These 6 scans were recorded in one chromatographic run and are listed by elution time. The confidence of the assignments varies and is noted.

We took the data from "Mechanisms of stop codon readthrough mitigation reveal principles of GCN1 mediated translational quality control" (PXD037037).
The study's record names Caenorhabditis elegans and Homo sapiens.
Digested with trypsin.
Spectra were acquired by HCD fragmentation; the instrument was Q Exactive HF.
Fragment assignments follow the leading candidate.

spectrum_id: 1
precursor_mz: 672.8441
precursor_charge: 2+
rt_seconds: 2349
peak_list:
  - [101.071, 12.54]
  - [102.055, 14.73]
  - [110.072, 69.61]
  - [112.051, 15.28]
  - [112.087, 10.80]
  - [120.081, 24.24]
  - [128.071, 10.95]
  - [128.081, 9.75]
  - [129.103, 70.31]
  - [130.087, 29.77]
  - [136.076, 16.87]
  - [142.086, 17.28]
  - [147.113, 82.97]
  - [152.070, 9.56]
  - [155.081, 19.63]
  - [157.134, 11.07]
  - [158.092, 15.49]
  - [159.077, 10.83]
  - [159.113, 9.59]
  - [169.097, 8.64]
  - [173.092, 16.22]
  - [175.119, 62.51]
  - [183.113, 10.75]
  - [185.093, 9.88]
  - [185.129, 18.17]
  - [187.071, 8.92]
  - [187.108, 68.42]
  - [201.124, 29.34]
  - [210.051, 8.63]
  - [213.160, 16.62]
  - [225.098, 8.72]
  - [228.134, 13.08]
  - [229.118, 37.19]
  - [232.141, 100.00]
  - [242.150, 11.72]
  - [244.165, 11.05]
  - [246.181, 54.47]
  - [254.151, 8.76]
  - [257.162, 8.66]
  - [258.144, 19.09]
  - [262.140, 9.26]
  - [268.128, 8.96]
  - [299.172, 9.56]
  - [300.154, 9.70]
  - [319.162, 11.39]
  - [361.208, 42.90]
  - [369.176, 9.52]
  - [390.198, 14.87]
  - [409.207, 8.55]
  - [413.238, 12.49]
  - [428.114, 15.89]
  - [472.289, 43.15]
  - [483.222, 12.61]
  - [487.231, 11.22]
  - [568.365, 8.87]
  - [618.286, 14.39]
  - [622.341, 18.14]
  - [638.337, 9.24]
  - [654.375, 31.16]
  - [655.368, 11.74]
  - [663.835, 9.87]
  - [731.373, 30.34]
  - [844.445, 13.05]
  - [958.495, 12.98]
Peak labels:
a1 102.06
y1-H2O 129.10
y1-NH3 130.09
y1 147.11
a2 173.09
y2 262.14
y3 319.16
b3-H2O 369.18
y4 390.20
b4-H2O 483.22
y6 618.29
prec-H2O++ 663.84
y7 731.37
y8 844.45
y9 958.50
Potential peptides:
  EAK(cm)NILNNAGDK, fair, 70%

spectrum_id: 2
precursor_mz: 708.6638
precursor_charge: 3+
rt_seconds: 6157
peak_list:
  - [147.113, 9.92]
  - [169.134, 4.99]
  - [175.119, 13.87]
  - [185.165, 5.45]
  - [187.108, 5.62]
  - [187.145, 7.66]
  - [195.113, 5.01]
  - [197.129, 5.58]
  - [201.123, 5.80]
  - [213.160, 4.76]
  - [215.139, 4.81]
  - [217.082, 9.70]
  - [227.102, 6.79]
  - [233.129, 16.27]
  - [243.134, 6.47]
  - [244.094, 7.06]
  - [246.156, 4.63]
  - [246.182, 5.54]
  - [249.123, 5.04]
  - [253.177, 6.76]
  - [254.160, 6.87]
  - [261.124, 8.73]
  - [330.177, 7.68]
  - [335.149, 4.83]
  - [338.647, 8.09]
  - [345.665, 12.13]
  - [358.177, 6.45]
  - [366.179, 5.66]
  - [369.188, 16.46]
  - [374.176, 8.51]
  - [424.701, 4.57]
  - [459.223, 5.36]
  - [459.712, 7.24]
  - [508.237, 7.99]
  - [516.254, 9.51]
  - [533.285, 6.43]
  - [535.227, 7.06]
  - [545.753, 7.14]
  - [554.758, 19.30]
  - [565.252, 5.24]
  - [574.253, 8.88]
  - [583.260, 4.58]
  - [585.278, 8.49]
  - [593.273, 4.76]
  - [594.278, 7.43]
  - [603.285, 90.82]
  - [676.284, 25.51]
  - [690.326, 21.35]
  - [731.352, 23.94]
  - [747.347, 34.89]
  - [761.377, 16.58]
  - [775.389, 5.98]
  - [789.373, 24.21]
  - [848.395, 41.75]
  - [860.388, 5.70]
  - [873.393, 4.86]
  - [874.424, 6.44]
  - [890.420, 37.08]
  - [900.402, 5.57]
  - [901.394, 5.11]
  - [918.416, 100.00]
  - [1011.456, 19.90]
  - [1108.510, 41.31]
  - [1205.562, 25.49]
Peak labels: none
Potential peptides: no reliable match

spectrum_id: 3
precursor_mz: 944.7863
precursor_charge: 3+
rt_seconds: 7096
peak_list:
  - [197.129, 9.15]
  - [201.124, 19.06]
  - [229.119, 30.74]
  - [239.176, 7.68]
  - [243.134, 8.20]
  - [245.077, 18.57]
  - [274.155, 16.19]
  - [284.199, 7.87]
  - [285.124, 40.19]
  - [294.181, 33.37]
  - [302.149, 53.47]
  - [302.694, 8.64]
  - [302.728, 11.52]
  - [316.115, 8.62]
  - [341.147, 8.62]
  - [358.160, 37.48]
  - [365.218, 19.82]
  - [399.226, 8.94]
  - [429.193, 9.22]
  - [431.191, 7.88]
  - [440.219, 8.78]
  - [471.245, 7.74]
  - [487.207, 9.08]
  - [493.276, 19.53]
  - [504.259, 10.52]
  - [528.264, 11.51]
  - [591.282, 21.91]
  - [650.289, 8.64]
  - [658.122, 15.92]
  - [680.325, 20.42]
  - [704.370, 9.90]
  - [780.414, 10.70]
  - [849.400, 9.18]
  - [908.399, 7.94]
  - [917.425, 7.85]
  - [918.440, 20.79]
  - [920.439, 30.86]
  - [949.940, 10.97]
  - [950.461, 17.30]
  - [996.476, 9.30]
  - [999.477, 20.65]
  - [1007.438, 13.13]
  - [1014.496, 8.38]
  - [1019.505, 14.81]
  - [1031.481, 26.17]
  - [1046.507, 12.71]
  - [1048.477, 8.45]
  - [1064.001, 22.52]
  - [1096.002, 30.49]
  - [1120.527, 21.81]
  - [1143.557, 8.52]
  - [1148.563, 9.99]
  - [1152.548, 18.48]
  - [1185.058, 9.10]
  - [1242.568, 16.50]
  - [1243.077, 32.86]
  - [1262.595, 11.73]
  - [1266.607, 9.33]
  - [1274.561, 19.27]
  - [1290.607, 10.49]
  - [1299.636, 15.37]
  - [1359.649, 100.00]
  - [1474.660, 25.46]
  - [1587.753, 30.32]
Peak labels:
b3 284.20
y2 294.18
internal-IDE 358.16
y3 365.22
b4 399.23
internal-IDEL 471.25
internal-DELE 487.21
y4 493.28
b5 528.26
y7 780.41
y15++ 849.40
y17++ 949.94
y9-H2O 996.48
y18-CH4SO++ 999.48
y9 1014.50
y18++ 1031.48
y19-CH4SO++ 1064.00
y19++ 1096.00
b20++ 1120.53
y20-H2O++ 1143.56
y20++ 1152.55
y22++ 1274.56
b11 1290.61
Potential peptides:
  AVIDELEYNSRPVSEDSM(ox)TSVQAFK selected as M+1, good, 90%
  AVIDELEYNSRP(ox)VSEDSMTSVQAFK selected as M+1, speculative, 10%
Formula: C121H191N31O45S; Backbone bonds with an ion: 14 of 24; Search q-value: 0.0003

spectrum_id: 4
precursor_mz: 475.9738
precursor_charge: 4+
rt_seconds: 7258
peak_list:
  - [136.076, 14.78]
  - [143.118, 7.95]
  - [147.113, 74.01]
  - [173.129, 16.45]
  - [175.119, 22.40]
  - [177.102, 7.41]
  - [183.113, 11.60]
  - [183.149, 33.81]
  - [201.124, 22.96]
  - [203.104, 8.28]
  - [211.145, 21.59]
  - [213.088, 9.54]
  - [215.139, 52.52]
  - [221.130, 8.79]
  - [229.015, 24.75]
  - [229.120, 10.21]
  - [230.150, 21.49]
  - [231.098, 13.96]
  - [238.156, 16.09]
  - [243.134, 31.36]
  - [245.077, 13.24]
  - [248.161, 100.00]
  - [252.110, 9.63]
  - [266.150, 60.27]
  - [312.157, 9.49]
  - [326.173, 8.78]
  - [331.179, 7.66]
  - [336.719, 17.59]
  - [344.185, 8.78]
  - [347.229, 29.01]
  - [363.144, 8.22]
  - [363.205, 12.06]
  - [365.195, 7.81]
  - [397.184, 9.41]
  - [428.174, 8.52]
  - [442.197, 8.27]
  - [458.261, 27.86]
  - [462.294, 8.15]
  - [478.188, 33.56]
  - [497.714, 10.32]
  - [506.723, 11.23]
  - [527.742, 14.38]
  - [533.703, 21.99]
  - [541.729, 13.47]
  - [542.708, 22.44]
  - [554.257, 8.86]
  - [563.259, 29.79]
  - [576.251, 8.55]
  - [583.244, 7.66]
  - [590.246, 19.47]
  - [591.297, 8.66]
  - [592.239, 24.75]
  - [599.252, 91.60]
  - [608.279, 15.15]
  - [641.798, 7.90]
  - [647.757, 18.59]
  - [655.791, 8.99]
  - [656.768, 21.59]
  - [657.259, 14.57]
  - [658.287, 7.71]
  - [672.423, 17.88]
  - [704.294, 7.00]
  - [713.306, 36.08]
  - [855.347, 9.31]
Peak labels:
y1 147.11
a2 215.14
y2-H2O 230.15
b2 243.13
y2 248.16
b3-H2O 326.17
b3 344.19
y3 347.23
y4-H2O 458.26
y5 591.30
y12++ 658.29
Potential peptides:
  LETELSTAQADLDEVTK and a calcium ion in place of two protons (+37.947 Da), position not fixed by the fragments, tentative, 40%

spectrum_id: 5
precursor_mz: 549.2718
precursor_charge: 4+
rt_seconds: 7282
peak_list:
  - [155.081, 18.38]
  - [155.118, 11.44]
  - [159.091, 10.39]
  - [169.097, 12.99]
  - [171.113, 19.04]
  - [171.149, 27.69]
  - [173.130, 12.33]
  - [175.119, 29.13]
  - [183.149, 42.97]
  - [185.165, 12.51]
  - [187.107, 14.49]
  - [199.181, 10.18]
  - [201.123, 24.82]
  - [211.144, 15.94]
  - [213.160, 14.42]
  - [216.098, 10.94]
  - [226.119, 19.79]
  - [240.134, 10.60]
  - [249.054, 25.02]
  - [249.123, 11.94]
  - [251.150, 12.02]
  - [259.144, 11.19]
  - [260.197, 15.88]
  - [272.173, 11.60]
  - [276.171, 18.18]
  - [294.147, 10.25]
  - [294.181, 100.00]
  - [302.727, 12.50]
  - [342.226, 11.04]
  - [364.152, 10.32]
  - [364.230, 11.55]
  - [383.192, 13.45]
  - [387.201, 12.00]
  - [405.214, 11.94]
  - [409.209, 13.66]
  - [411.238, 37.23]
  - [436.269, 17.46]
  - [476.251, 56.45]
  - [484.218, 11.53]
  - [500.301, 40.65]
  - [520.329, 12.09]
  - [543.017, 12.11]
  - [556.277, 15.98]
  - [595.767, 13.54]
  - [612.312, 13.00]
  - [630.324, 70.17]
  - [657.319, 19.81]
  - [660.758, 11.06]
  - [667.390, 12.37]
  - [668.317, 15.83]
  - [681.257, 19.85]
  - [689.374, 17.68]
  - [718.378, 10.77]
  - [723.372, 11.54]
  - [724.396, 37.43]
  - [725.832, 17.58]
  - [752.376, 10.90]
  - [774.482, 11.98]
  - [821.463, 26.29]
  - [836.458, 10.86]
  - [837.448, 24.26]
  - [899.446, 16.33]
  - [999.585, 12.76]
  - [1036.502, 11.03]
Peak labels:
internal-APG 226.12
b2-NH3 259.14
b2 276.17
y2 294.18
internal-TFD 364.15
internal-PGLD 383.19
b3-H2O 387.20
b3 405.21
y3 409.21
b4 476.25
y12+++ 484.22
y4 556.28
b6-H2O 612.31
b6 630.32
y5 657.32
y11++ 668.32
y12++ 725.83
y7 899.45
y8 1036.50
Potential peptides:
  KFEAPGLDGNQHEITFDFK selected as M+1, firm, 99%
Formula: C100H145N25O31; Backbone bonds with an ion: 12 of 18; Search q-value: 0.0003

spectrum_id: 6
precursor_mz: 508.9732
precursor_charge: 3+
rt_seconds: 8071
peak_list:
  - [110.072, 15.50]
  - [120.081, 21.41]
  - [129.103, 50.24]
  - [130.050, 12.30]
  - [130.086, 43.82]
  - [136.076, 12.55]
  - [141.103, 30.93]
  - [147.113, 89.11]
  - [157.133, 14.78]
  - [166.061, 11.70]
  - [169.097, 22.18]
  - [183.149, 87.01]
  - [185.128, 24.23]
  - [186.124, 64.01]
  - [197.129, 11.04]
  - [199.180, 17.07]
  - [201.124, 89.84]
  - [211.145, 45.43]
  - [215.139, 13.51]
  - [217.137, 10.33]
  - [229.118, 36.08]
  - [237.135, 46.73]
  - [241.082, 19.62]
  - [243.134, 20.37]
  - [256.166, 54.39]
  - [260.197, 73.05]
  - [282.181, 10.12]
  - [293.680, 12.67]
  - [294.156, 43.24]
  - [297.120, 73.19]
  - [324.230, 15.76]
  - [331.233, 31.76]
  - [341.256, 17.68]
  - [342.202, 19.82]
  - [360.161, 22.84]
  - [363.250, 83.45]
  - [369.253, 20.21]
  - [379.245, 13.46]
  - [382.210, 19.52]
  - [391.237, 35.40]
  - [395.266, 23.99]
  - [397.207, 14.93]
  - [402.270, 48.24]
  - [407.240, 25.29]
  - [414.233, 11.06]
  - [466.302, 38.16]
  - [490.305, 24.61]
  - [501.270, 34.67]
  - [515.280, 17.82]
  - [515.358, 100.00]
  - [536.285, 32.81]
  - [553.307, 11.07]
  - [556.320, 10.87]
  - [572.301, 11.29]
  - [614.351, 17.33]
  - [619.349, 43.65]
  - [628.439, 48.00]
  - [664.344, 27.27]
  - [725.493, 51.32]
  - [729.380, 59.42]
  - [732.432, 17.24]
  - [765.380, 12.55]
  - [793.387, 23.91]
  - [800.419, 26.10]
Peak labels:
y1-H2O 129.10
y1-NH3 130.09
internal-AP-CO 141.10
y1 147.11
internal-LA-CO 157.13
internal-AP 169.10
internal-PI-CO 183.15
internal-LA 185.13
a2 201.12
internal-PI 211.15
b2 229.12
internal-LAA 256.17
y2 260.20
internal-API 282.18
internal-PIL 324.23
y3 331.23
y7++ 363.25
internal-ILAA 369.25
internal-APIL 395.27
b3-NH3 397.21
y4 402.27
b3 414.23
internal-PILAA 466.30
internal-K(cam)TVD 501.27
b4 515.28
y5 515.36
b5 614.35
y6 628.44
y7 725.49
b6 729.38
b7 800.42
Potential peptides:
  DIK(cam)TVDAPILAAIK, fair, 75%